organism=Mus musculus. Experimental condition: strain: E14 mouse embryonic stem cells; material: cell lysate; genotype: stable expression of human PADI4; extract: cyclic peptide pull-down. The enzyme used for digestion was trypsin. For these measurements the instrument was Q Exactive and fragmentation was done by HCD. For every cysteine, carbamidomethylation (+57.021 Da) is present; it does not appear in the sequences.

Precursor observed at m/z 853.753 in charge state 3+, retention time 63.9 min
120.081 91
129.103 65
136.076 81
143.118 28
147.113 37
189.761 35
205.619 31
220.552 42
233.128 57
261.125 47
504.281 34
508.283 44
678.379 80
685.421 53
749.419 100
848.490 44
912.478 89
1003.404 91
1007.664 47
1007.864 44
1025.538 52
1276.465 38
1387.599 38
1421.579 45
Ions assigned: 749.419 (y7); 1003.404 (b10); 912.478 (y8); 136.076 (immonium Y); 678.379 (y6); 129.103 (y1-H2O); 233.128 (internal IM(+15.99)-CO); 685.421 (y7-CH4SO); 261.125 (internal IM(+15.99)); 1421.579 (b14); 508.283 (y4); 147.113 (y1); 504.281 (y9-H2O^2); 143.118 (a2)
What it could be: {"AVDGM(+15.99)QQEGAPYTGILYAGIM(+15.99)LTK": "90%"}
Molecular formula: C112H179N27O37S2 | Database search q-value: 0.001 | Protein: Trifunctional purine biosynthetic protein adenosine-3 (Gart, Q64737) | Position in protein: 258-281 | Precursor neutral mass: 2558.237 Da | Order not fixed by the main ion series: A1-A10, P11-G14, G19-I20, M21-T23